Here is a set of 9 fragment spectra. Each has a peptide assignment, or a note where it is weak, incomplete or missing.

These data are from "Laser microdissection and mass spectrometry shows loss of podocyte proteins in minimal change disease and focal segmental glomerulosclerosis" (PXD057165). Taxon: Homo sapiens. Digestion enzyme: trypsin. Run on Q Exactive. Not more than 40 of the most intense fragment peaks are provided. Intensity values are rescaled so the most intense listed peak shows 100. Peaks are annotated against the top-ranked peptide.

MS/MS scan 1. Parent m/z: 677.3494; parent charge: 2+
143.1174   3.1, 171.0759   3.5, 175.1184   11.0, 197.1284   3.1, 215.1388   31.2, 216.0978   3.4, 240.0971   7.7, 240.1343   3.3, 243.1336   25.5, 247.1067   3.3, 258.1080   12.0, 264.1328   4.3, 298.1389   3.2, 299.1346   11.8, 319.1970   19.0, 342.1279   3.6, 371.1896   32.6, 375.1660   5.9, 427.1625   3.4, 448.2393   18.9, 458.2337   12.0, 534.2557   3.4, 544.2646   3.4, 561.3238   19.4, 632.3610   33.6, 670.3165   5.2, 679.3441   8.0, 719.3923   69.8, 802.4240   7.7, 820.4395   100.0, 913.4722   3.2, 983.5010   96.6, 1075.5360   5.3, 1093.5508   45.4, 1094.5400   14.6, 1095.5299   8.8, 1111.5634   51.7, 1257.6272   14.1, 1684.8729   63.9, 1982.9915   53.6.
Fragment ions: y1-18 = 143.1174 | a2 = 215.1388 | EQ-18 internal = 240.0971 | b2 = 243.1336 | EQ internal = 258.1080 | y3 = 319.1970 | b3 = 371.1896 | y4 = 448.2393 | b4 = 534.2557 | y5 = 561.3238 | y6 = 632.3610 | y7 = 719.3923 | y8-18 = 802.4240 | y8 = 820.4395 | y9 = 983.5010 | y10-18 = 1093.5508 | y10-17 = 1094.5400 | y10 = 1111.5634
Match: LEQYTSAIEGTK(+14.02) (confidence 90%)
Elemental formula: C59H96N14O22
Calculated mass: 1352.6824 Da

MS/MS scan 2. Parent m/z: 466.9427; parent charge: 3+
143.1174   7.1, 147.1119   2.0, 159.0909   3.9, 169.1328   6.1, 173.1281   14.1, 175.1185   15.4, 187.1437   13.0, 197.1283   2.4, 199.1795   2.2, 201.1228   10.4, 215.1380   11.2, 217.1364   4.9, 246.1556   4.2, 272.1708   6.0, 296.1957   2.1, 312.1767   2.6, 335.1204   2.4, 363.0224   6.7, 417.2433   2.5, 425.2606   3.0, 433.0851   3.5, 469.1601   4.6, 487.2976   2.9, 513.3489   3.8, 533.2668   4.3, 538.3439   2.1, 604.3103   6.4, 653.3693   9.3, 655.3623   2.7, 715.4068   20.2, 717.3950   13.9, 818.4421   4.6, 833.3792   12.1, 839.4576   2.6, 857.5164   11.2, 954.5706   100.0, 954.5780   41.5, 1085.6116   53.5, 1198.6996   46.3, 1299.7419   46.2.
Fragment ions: a2 = 173.1281 | y1 = 175.1185 | TI-28 internal = 187.1437 | TI-18 internal = 197.1283 | b2 = 201.1228 | TI internal = 215.1380 | y2 = 246.1556 | b3-18 = 296.1957 | y4 = 487.2976 | y6 = 715.4068 | y7 = 857.5164 | y8 = 954.5706 | y9 = 1085.6116 | y10 = 1198.6996 | y11 = 1299.7419
Match: VTIMPK(+14.02)DIQLAR (confidence 90%)
Elemental formula: C62H111N17O17S
Calculated mass: 1397.8065 Da
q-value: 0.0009

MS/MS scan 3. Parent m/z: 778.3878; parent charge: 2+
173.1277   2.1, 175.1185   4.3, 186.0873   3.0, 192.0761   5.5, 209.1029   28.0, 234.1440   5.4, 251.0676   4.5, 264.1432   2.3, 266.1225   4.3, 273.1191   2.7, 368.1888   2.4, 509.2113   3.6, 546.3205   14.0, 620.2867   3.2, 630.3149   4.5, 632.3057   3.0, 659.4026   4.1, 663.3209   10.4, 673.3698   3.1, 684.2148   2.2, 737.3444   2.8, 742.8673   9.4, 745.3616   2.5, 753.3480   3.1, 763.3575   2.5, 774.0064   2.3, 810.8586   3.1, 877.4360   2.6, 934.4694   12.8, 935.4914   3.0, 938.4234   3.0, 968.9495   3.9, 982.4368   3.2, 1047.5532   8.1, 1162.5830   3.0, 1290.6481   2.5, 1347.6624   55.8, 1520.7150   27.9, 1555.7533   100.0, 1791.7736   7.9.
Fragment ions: y1 = 175.1185 | b2 = 209.1029 | b3 = 266.1225 | b5 = 509.2113 | y6 = 663.3209 | y14(2+) = 742.8673 | y9 = 934.4694 | y10 = 1047.5532 | y11 = 1162.5830 | y12 = 1290.6481 | y13 = 1347.6624 | precursor = 1555.7533
Match: AHGQDLGTLGSCLQR (confidence 99%)
Elemental formula: C63H106N22O22S
Calculated mass: 1554.7573 Da
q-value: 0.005

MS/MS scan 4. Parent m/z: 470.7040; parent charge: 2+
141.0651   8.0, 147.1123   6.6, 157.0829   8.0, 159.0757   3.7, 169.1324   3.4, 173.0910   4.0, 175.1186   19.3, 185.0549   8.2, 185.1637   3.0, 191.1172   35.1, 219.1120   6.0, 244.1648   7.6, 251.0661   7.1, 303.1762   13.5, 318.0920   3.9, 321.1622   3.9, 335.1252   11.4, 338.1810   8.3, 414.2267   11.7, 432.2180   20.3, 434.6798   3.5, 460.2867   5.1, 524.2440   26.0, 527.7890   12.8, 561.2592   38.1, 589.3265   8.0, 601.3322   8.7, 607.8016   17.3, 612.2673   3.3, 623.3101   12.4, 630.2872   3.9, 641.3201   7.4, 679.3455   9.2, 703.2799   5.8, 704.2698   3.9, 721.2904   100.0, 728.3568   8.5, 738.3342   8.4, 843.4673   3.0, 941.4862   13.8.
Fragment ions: y1 = 175.1186 | b2-18 = 185.0549 | b3 = 318.0920 | y2 = 338.1810 | y4 = 524.2440 | y5 = 623.3101 | y6 = 738.3342
Match: DSDVGEYR (confidence 99%)
Elemental formula: C38H57N11O17
Calculated mass: 939.3934 Da
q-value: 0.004

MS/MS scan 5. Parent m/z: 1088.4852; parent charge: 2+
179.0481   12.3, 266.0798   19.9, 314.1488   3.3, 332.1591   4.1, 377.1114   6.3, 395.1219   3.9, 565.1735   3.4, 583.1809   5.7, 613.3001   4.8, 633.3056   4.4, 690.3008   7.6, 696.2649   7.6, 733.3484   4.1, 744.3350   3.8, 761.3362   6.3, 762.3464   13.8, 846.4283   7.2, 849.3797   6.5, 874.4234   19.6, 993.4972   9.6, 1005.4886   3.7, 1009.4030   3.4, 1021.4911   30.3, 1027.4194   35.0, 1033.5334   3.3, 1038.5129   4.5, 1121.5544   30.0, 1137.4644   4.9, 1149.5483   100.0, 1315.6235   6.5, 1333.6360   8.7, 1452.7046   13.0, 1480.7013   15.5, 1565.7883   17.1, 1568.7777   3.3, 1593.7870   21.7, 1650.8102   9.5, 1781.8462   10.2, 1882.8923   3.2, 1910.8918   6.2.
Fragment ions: y1 = 179.0481 | y2 = 266.0798 | PSF-18 internal = 314.1488 | PSF internal = 332.1591 | y3-18 = 377.1114 | y3 = 395.1219 | y5-18 = 565.1735 | y5 = 583.1809 | PSFLGM internal = 633.3056 | b5 = 690.3008 | y6 = 696.2649 | a6 = 733.3484 | b6 = 761.3362 | a7 = 846.4283 | b7 = 874.4234 | a8 = 993.4972 | y9-18 = 1009.4030 | b8 = 1021.4911 | y9 = 1027.4194 | a9 = 1121.5544 | y10-18 = 1137.4644 | b9 = 1149.5483 | b11-18 = 1315.6235 | b11 = 1333.6360 | a12 = 1452.7046 | b12 = 1480.7013 | a13 = 1565.7883 | b13 = 1593.7870 | b14 = 1650.8102 | b15 = 1781.8462 | a16 = 1882.8923 | b16 = 1910.8918
Match: FRC(+57.02)PEALFQPSFLGMESC(+57.02) (confidence 99%)
Elemental formula: C96H142N24O28S3
Calculated mass: 2174.9588 Da
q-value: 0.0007

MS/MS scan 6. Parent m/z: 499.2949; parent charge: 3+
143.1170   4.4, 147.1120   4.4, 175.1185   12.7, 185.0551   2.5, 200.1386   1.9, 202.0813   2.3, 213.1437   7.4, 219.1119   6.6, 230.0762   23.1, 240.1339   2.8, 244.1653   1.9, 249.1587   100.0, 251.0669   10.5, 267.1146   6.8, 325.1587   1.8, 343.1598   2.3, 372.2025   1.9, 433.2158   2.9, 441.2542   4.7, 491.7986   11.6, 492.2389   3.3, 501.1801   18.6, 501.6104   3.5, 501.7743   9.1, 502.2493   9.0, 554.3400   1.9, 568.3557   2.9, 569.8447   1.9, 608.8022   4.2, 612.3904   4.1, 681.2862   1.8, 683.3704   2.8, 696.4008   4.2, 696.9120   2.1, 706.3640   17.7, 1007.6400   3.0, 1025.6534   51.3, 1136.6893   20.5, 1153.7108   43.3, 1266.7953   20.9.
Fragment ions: y1 = 175.1185 | a2 = 202.0813 | b2 = 230.0762 | TK(+14.02) internal = 244.1653 | b3 = 343.1598 | y10-18(2+) = 568.3557 | y5 = 612.3904 | y9-18 = 1007.6400 | y9 = 1025.6534 | y10-17 = 1136.6893 | y10 = 1153.7108 | y11 = 1266.7953
Match: DNIQGITK(+14.02)PAIRR (confidence 35%); or another sequence or form (confidence 65%)

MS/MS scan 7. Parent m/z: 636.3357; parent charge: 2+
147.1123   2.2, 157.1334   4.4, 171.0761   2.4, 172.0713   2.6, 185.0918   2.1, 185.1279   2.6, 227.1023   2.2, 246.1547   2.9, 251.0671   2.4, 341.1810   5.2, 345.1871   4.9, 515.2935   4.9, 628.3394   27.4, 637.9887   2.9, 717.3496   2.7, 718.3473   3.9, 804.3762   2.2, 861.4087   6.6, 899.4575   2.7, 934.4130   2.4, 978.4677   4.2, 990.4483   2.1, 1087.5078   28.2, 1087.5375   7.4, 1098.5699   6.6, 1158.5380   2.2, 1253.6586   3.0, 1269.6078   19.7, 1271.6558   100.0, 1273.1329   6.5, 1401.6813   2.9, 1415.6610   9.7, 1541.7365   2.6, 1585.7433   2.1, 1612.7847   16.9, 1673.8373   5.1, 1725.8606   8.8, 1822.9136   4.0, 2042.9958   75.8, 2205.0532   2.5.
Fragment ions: no assignments
Match: none found

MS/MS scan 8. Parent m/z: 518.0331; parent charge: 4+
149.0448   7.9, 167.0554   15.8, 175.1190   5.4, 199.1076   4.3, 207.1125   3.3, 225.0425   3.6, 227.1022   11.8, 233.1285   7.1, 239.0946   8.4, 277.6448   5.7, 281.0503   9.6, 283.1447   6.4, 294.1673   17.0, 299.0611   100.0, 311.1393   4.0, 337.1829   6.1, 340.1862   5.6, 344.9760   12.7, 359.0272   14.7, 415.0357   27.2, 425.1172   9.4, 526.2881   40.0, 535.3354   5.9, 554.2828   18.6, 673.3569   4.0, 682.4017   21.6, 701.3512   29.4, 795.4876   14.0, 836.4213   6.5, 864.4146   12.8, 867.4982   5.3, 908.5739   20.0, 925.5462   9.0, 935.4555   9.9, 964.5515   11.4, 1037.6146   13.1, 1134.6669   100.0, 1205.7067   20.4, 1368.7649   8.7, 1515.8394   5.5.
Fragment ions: y1 = 175.1190 | PE-28 internal = 199.1076 | PE internal = 227.1022 | b4(2+) = 277.6448 | YF-28 internal = 283.1447 | b2 = 294.1673 | YF internal = 311.1393 | PEL internal = 340.1862 | a4 = 526.2881 | y4 = 535.3354 | b4 = 554.2828 | a5 = 673.3569 | y5 = 682.4017 | b5 = 701.3512 | y6 = 795.4876 | a6 = 836.4213 | b6 = 864.4146 | y7 = 908.5739 | b7 = 935.4555 | y8 = 1037.6146 | y9 = 1134.6669 | y10 = 1205.7067 | y11 = 1368.7649 | y12 = 1515.8394
Match: RHPYFYAPELLFFAK(+14.02)R (confidence 85%); or another sequence or form (confidence 15%)
Elemental formula: C103H145N25O21
Calculated mass: 2068.1047 Da
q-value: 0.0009

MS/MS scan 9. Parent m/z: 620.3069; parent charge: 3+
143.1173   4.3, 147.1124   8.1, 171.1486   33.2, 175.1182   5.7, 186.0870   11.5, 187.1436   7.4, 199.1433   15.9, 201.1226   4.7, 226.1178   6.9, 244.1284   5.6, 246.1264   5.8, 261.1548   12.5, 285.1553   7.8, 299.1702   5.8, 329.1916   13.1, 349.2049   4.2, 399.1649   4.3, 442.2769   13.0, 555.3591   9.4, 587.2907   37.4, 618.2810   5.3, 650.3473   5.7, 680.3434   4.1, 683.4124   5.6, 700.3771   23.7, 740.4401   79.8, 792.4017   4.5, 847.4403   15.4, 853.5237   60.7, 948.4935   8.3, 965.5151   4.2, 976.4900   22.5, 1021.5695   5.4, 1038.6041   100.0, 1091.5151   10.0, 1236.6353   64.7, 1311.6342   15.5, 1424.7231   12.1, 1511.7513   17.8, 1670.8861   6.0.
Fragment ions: no assignments
Match: no peptide assigned